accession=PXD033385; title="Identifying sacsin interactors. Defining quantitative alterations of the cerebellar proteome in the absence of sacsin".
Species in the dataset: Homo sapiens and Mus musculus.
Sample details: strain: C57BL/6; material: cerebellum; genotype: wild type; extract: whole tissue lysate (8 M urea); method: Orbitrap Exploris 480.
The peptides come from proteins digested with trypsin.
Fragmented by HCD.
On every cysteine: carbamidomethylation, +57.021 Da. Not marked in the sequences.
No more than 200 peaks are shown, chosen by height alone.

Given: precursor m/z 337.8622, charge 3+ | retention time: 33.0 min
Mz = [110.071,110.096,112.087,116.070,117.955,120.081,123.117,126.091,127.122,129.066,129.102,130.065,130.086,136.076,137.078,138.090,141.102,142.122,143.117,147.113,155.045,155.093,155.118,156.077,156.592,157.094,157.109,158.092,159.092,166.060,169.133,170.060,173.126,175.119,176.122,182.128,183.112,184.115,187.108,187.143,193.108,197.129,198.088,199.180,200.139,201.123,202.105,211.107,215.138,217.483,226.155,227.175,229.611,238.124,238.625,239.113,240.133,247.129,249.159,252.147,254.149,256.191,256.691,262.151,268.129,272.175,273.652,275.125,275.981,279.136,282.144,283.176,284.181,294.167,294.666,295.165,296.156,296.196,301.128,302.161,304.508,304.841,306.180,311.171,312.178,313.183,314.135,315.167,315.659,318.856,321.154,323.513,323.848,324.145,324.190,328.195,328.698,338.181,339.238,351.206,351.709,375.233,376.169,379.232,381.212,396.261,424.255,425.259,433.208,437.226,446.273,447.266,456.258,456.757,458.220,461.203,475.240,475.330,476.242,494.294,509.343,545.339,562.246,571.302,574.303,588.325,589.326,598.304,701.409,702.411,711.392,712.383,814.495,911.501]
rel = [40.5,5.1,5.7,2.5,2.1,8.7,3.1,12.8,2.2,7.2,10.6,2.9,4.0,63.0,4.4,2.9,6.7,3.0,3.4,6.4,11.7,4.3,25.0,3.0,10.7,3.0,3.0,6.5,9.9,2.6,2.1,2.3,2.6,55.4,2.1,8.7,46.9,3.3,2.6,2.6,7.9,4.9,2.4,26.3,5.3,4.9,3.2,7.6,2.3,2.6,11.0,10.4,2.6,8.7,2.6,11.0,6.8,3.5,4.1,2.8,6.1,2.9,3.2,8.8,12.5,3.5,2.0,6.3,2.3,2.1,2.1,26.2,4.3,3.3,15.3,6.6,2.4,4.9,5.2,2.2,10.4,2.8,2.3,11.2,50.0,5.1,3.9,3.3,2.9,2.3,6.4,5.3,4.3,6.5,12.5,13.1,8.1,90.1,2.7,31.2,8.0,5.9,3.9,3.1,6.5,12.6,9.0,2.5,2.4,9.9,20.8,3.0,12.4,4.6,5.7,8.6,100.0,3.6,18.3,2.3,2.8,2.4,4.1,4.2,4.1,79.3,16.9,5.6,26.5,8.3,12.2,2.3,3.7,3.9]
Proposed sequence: GAS(-h2o)LLLYHR
Conf.: fairly high
Theoretical neutral mass: 1010.5661 Da; Precursor mass error: -1.4 ppm; Share of listed intensity explained: 58%; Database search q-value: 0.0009; Residues whose order the peaks leave open: none
Marked peaks:
175.119 y1
312.178 y2
156.592 y2++
475.240 y3
238.124 y3++
588.325 y4
294.666 y4++
701.409 y5
351.206 y5++
814.495 y6
318.856 y8+++
129.066 b2
198.088 b3
311.171 b4
424.255 b5
157.109 y1-H2O
158.092 y1-NH3
294.167 y2-H2O
229.611 y3-NH3++
571.302 y4-NH3
283.176 a4
396.261 a5
155.118 internal S(-h2o)L-CO
183.112 internal S(-h2o)L
199.180 internal LL-CO
227.175 internal LL
254.149 internal AS(-h2o)L
296.196 internal S(-h2o)LL
301.128 internal YH
110.071 imm H
112.087 imm R-NH3
136.076 imm Y
137.078 imm Y 13C
157.094 y2++ 13C
176.122 y1 13C
184.115 internal S(-h2o)L 13C
238.625 y3++ 13C
284.181 a4 13C
295.165 y4++ 13C
313.183 y2 13C
351.709 y5++ 13C
425.259 b5 13C
476.242 y3 13C
589.326 y4 13C
702.411 y5 13C